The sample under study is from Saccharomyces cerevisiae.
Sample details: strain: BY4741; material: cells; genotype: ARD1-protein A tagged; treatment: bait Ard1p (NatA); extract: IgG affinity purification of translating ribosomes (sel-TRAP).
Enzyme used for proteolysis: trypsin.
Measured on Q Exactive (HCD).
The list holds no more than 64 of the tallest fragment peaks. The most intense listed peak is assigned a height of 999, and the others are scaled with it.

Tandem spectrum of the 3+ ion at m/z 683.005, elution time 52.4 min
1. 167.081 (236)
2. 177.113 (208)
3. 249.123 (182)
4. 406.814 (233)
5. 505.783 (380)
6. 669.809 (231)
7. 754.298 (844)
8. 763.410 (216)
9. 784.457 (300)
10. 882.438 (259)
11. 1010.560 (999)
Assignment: NEHGMNAPSVPEFIYLTK (prob. 60%)
Observed mass: 2045.993 Da
Fragment matches: y8 1010.560 | b7 754.298 | y8 2+ 505.783 | y6 784.457